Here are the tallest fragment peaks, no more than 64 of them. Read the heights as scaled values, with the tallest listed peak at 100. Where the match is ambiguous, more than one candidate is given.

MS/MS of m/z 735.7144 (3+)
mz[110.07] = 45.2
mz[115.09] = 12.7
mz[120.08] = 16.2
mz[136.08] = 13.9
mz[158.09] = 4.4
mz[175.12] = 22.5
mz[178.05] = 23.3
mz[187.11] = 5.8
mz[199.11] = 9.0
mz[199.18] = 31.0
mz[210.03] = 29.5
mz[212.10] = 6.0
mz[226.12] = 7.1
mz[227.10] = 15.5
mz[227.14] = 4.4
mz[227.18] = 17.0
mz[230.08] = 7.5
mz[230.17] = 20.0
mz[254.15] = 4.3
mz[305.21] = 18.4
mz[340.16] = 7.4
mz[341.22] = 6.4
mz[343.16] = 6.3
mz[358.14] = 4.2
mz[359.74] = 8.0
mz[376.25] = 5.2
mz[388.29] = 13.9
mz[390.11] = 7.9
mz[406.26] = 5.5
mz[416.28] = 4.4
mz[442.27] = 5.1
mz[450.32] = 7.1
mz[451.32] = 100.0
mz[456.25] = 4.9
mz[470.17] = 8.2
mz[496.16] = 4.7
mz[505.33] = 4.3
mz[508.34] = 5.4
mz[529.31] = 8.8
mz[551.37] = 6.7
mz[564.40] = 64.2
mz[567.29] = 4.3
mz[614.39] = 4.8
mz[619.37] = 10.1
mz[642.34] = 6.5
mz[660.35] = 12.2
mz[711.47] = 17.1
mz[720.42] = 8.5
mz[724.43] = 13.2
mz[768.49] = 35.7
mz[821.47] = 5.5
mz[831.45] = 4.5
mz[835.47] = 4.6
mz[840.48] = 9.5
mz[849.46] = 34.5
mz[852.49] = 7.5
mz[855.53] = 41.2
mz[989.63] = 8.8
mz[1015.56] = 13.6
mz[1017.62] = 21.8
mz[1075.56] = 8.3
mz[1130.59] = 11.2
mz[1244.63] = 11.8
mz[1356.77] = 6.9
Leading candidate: [+304.2071]-TVNTEPEMM[+15.9949]QC[+57.0215]LK[+304.2071]
Posterior probability: 0.60
Runners-up: [+304.2071]-TVNTEPEM[+15.9949]MQC[+57.0215]LK[+304.2071] (0.40)
Protein match: Kinesin-like protein KIF21A (Kif21a, Q9QXL2); Protein positions: 194-206; Measured neutral mass: 2204.121 Da
Peak assignments, taking the likeliest candidate: 305.21 = tag ion | 358.14 = PEM internal | 406.26 = b1 | 451.32 = y1 | 505.33 = b2 | 564.40 = y2 | 619.37 = b3 | 720.42 = b4 | 724.43 = y3 | 821.47 = a5 | 831.45 = b5-H2O | 835.47 = y4-NH3 | 849.46 = b5 | 852.49 = y4 | 1075.56 = b7

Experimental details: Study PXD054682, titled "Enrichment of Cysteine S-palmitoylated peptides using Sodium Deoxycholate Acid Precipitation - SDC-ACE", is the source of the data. Species in the dataset: Acyrthosiphon pisum and Mus musculus. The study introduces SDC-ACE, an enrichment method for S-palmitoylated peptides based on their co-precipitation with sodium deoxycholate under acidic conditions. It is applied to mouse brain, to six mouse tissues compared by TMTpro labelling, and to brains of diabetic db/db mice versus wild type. Sample details: material: tissue membrane protein fraction (pooled TMT mix of six tissues); tmt channels: kidney, heart, brain, liver, brown adipose tissue, white adipose tissue (2 replicates each), tissue mixture; extract: SDC-ACE enriched de-palmitoylated peptides; method: TMTpro labelling, high pH RP fractionation, Orbitrap Exploris 480, HCD; fraction: high pH fraction 04. Proteolysis was carried out with trypsin. The data were collected using HCD fragmentation.